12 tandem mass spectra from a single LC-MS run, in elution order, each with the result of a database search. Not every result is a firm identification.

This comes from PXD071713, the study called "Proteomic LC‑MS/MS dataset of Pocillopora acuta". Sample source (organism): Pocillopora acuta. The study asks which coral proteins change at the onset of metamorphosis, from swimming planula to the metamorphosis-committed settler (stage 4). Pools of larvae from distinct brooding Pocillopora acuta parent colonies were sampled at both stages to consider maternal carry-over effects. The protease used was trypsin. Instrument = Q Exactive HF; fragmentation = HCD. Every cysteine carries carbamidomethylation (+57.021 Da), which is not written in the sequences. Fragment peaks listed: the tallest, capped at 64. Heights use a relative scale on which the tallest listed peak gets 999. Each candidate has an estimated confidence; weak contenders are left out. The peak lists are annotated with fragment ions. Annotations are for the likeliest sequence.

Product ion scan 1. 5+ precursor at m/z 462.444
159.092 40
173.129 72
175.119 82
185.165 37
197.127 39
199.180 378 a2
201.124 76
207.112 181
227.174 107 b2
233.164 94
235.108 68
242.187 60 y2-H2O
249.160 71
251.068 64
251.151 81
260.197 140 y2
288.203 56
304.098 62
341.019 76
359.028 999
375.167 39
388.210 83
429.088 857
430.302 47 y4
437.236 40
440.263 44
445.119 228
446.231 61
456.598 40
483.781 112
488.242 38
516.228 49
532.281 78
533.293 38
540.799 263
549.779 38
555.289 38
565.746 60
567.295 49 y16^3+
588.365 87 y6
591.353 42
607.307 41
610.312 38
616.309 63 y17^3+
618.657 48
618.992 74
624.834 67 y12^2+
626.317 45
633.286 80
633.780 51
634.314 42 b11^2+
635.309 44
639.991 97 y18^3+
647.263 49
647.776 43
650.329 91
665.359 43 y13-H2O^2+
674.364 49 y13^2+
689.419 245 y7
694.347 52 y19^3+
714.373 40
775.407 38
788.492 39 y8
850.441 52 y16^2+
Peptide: LIYAM(ox)NTHVHADHVTGTGILK picked at isotope +1
Estimated probability: 98%
Chemical formula: C102H163N29O30S; Precursor neutral mass: 2307.184 Da (M+1 peak)

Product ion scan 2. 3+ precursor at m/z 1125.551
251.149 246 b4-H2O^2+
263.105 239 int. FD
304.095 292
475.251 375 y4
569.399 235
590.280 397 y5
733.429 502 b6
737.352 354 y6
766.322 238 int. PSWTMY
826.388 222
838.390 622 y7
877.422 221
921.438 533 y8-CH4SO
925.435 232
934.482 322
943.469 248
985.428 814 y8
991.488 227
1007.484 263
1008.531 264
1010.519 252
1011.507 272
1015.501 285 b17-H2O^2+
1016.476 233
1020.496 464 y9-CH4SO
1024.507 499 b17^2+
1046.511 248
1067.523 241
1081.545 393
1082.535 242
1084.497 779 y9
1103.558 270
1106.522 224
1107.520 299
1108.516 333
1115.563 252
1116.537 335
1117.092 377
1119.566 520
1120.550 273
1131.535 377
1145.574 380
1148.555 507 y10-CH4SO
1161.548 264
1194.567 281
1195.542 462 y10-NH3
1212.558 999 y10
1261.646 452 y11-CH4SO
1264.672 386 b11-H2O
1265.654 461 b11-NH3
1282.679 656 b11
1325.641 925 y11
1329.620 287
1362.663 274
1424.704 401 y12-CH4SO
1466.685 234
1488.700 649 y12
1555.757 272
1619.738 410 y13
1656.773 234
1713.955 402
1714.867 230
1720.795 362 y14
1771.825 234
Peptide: KLYNTISNGKYPSWTMYIQVM(ox)TFDQAEK picked at isotope +2
Estimated probability: 95%
Chemical formula: C153H230N36O46S2; Precursor neutral mass: 3373.631 Da (M+2 peak)

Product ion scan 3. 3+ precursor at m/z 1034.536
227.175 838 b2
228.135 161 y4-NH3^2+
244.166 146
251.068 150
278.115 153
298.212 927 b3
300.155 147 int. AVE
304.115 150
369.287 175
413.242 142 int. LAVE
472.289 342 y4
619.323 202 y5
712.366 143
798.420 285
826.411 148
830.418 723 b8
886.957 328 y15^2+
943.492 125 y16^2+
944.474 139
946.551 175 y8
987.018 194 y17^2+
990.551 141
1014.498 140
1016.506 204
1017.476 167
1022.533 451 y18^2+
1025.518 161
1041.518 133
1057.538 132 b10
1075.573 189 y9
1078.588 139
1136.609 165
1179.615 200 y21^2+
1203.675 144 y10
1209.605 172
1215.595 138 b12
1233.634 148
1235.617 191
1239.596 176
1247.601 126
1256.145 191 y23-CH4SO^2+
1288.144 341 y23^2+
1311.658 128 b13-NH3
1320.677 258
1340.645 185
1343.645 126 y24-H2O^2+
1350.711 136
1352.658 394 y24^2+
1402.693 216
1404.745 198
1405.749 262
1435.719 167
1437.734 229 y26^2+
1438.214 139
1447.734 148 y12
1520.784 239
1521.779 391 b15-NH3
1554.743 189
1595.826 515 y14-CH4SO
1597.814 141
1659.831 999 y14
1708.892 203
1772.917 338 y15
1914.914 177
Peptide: LLAVEGCSNIASILPDEDKETLLM(ox)PTVR picked at isotope +1
Estimated probability: 99%
Chemical formula: C133H226N34O46S2; Precursor neutral mass: 3100.586 Da (M+1 peak)

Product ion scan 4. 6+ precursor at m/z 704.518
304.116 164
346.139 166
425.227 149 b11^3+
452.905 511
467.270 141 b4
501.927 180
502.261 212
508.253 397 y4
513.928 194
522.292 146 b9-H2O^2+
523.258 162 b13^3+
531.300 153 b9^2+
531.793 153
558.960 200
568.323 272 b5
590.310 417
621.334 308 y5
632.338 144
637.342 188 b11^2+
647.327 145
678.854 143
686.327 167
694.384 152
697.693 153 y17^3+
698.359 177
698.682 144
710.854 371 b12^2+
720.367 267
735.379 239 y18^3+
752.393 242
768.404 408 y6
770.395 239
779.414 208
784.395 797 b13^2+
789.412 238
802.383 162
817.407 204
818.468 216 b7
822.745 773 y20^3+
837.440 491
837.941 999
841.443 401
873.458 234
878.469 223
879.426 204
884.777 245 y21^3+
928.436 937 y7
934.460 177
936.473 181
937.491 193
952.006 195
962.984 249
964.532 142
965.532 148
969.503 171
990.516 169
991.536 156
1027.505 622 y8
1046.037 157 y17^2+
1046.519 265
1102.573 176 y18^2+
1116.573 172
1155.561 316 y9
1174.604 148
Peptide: RNPVTHLKDPDM(ox)FWDFITLRPETTHQVCFLFADR picked at isotope +3
Estimated probability: 85%
Chemical formula: C191H284N52O53S2; Precursor neutral mass: 4221.064 Da (M+3 peak)

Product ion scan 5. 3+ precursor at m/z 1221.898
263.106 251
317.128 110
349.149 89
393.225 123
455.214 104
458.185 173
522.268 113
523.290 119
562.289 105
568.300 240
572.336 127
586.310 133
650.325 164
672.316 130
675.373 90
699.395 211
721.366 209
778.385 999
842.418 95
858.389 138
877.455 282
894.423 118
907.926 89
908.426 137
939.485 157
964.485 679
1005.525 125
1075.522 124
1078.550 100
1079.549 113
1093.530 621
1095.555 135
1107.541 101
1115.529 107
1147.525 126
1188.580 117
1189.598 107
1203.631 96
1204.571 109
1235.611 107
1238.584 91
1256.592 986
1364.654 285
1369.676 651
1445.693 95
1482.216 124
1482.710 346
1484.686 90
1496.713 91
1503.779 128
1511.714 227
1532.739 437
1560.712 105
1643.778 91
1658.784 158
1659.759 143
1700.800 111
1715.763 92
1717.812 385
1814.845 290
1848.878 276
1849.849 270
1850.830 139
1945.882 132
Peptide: unassigned
Precursor neutral mass: 3662.672 Da

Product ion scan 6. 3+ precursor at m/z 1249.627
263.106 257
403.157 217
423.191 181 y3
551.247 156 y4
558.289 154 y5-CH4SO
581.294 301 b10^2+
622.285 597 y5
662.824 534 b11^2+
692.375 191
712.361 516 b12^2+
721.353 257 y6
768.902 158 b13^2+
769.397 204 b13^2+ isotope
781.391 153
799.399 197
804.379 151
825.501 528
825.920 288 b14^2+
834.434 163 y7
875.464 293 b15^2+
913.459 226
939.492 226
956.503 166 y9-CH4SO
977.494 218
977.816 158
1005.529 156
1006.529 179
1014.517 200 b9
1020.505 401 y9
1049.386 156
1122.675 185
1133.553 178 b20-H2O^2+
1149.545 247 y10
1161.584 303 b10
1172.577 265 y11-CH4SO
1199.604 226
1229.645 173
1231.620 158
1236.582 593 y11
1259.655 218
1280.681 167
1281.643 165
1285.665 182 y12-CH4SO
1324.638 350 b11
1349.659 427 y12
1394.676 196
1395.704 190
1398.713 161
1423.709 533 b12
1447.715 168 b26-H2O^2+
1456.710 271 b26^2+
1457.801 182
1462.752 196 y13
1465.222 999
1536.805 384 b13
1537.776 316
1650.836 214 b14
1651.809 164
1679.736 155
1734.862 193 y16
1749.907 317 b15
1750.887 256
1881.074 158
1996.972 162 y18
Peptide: HVLVAHNNEFYVLNVFDGSQLLSEGELVAQM(ox)EK picked at isotope +1
Estimated probability: 99%
Chemical formula: C167H257N43O53S; Source protein: Choline/carnitine acyltransferase domain-containing protein (pdam_00019955, A0A3M6V3I9); Precursor neutral mass: 3745.859 Da (M+1 peak)

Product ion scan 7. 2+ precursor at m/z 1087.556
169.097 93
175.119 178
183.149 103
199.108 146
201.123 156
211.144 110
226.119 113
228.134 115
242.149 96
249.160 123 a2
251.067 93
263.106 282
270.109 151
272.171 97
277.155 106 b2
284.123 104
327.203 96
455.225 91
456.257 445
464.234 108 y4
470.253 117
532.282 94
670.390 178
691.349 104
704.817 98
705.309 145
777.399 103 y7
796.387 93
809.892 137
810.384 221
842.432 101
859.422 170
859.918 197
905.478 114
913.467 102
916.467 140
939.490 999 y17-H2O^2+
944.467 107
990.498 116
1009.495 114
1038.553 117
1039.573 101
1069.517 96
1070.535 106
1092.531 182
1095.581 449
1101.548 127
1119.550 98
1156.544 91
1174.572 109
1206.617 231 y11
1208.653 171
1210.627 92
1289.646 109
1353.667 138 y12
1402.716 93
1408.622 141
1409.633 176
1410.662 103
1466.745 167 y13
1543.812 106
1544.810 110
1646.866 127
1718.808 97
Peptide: LYTSQLLM(ox)STLQEALTTDK picked at isotope +2
Estimated probability: 65%
Competing matches: LYTSQ(deam)LLM(ox)STLQEALTTDK picked at isotope +1 15%
Deamidation and a 13C precursor both add about 1 Da.
Precursor neutral mass: 2173.097 Da (M+2 peak)

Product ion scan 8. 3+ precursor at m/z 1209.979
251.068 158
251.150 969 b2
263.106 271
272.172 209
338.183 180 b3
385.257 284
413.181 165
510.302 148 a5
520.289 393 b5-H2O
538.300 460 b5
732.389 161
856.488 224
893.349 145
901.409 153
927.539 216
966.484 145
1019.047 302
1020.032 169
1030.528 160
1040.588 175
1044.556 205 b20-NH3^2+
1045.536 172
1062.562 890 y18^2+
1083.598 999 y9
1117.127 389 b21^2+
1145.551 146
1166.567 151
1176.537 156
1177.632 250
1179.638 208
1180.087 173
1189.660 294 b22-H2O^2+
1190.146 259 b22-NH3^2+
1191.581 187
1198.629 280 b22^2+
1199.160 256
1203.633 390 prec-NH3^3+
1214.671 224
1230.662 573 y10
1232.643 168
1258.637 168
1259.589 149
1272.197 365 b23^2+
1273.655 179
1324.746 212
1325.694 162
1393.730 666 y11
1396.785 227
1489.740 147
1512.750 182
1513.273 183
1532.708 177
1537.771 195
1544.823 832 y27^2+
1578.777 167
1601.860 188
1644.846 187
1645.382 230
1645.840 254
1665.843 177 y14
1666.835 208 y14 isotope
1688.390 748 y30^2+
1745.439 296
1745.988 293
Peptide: HLSSLPLAIRPFGIVTEESGKYFPEQLAAWIR picked at isotope +2
Estimated probability: 90%
Chemical formula: C170H261N43O45; Precursor neutral mass: 3626.915 Da (M+2 peak)

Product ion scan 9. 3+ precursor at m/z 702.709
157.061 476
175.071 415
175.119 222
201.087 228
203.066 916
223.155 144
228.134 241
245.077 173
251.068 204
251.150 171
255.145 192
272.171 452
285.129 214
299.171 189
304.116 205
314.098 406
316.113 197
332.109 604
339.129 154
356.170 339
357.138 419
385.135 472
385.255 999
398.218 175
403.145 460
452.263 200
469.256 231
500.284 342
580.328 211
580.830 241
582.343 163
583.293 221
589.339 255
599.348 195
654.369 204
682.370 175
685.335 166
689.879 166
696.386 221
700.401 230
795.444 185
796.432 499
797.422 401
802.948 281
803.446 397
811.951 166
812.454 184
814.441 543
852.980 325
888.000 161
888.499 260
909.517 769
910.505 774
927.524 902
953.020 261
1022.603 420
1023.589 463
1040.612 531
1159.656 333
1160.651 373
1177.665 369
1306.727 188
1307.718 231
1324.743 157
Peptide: none found
Precursor neutral mass: 2105.105 Da

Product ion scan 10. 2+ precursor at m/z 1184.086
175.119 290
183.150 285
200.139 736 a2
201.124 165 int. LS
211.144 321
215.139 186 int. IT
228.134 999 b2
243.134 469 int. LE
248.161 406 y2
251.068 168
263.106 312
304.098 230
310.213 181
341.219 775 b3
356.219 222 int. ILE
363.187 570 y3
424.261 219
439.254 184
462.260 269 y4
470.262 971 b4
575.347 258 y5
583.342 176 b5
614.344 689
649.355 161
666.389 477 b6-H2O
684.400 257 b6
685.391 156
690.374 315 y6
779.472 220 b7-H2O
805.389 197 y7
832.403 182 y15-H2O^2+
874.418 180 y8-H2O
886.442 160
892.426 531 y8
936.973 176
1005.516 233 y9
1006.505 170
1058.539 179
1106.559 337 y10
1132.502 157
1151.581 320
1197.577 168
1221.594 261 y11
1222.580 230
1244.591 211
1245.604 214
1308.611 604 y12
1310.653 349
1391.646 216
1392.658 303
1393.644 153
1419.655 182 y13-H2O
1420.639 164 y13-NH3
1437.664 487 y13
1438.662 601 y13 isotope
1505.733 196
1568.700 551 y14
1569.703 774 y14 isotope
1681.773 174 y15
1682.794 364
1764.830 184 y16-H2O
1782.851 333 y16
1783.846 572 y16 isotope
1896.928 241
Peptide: NILEITLMESDTLSDDLVDTK picked at isotope +2
Estimated probability: 99%
Chemical formula: C100H169N23O40S; Precursor neutral mass: 2366.157 Da (M+2 peak)

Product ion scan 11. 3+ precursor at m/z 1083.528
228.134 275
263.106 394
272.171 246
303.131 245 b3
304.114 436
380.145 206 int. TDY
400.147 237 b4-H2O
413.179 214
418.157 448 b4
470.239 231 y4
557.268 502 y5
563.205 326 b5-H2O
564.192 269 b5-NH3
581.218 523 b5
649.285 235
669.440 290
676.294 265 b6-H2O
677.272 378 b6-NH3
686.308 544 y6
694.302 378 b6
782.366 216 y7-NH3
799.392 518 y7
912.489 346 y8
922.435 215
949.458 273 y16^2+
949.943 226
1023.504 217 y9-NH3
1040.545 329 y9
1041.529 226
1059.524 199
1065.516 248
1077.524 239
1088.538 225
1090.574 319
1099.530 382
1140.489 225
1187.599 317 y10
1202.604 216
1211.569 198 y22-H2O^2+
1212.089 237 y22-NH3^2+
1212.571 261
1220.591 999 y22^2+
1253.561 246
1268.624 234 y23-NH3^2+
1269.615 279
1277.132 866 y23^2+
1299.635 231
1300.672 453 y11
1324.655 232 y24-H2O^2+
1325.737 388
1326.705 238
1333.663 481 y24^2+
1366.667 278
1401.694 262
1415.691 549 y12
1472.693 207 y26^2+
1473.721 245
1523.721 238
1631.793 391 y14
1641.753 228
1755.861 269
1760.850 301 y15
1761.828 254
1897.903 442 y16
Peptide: SNTDYIIGADSVLHESEDLFQLIESHEGK picked at isotope +2
Estimated probability: 99%
Chemical formula: C141H216N36O52; Precursor neutral mass: 3247.562 Da (M+2 peak)

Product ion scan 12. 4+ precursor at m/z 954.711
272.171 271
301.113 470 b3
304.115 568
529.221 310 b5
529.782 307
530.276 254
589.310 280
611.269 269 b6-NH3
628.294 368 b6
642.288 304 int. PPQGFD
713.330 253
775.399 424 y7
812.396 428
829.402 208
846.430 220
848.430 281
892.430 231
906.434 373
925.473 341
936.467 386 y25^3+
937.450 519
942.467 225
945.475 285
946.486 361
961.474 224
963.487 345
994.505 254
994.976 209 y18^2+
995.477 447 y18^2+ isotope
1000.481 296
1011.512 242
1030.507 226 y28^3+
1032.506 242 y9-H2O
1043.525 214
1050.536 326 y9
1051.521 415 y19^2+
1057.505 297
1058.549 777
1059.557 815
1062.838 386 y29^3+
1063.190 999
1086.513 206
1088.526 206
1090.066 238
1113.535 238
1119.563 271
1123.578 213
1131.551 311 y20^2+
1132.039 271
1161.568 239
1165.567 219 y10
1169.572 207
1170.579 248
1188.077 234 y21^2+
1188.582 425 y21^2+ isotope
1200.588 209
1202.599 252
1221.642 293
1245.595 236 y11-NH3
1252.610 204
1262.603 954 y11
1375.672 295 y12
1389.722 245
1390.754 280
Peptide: DANIDVPPQGFDAVICLGNSFAHLPDFQGDLTNQK picked at isotope +2
Estimated probability: 85%
Chemical formula: C168H253N45O55S; Precursor neutral mass: 3814.815 Da (M+2 peak)